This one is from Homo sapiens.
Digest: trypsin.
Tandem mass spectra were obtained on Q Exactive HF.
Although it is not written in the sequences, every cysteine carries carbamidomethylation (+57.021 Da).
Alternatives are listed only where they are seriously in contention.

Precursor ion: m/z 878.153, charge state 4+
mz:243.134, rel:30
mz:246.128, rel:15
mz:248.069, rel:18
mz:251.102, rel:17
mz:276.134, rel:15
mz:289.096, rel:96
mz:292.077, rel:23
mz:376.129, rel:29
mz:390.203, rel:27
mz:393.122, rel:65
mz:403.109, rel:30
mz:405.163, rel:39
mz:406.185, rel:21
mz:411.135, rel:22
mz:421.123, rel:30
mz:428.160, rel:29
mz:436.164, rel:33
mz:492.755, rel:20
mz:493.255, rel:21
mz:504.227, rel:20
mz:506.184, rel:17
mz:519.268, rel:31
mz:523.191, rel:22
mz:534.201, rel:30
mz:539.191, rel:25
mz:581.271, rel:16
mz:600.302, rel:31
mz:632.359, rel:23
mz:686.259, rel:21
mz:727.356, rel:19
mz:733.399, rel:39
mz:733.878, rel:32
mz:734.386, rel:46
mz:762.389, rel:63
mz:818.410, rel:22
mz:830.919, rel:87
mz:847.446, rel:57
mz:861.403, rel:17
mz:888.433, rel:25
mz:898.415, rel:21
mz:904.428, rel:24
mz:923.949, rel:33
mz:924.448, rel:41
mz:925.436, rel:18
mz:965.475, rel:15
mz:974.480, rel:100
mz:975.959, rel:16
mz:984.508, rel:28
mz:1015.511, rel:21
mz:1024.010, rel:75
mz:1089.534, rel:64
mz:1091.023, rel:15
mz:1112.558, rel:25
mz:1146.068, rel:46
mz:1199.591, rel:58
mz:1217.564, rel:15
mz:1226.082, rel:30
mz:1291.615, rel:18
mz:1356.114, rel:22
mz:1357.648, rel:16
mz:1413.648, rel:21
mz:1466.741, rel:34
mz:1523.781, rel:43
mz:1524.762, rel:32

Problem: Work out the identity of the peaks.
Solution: 243.134 = IE internal, 248.069 = SC internal, 251.102 = b2, 276.134 = QF internal, 289.096 = CQ internal, 292.077 = MC internal, 376.129 = SCQ internal, 390.203 = FIE internal, 393.122 = b3-H2O, 403.109 = EMC-H2O internal, 405.163 = MCL internal, 406.185 = y3, 411.135 = b3, 421.123 = EMC internal, 436.164 = CQF internal, 492.755 = y8++, 493.255 = y8++ isotope, 504.227 = CLMV internal, 519.268 = y4, 534.201 = IEMC internal, 539.191 = b4, 600.302 = y11++, 632.359 = y5, 686.259 = b5, 733.399 = y6, 733.878 = y14++, 734.386 = y14++ isotope, 762.389 = y15++, 830.919 = y16++, 847.446 = y7, 861.403 = y24+++, 888.433 = y17++, 904.428 = y25+++, 923.949 = y18++, 924.448 = y18++ isotope, 965.475 = y19-H2O++, 974.480 = y19++, 984.508 = y8, 1015.511 = y20-NH3++, 1024.010 = y20++, 1089.534 = y21++, 1112.558 = y10, 1146.068 = y22++, 1199.591 = y11, 1217.564 = y23-NH3++, 1226.082 = y23++, 1291.615 = y24++, 1356.114 = y25++, 1466.741 = y14, 1523.781 = y15

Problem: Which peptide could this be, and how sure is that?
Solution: YSCQFIEMCLMVTADHGPAVSGAHNTIICAR
Reliability: 0.99
Also possible: nothing close

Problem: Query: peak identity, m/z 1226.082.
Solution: The ion observed at m/z 1226.082 is y23++. It represents the last 23 residues (CLMVTADHGPAVSGAHNTIICAR), charge 2+.